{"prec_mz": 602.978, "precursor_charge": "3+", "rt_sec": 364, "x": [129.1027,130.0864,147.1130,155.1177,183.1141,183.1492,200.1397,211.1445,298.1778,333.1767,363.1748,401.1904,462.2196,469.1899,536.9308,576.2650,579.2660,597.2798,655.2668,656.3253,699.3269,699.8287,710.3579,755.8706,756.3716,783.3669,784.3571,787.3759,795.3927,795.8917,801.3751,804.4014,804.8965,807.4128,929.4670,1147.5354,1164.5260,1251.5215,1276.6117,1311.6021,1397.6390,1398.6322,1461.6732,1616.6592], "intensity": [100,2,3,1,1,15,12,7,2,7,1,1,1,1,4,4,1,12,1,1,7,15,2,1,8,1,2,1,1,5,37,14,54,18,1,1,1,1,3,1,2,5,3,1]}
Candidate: AKPLSFD(-h2o)HKPQNEGEK 65%; or AKPLS(-h2o)FDHKPQNEGEK 20%
These differ only in where the modification sits.
From protein: Protein phosphatase 2C homolog 2 (SMACR_06516, A0A8S8ZGC1)
Protein positions: 156-171
Measured neutral mass: 1805.912 Da
Peaks accounted for, assuming the first: 147.1130 is y1 +K; 333.1767 is y3 +GE; 462.2196 is y4 +E; 576.2650 is y5 +N; 801.3751 is y7 +PQ; 401.1904 is y7^2; 929.4670 is y8 +K; 1397.6390 is y12; 699.3269 is y12^2; 755.8706 is y13^2 +L; 804.4014 is y14^2 +P; 200.1397 is b2 +AK; 129.1027 is y1-H2O; 130.0864 is y1-NH3; 783.3669 is y7-H2O; 784.3571 is y7-NH3; 795.3927 is y14-H2O^2; 183.1141 is b2-NH3; 298.1778 is int PLS; 655.2668 is int PQNEGE

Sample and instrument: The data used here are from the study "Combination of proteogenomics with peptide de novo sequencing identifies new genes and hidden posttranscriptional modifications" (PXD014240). The analysed material came from Sordaria macrospora. Digestion of the proteins employed trypsin.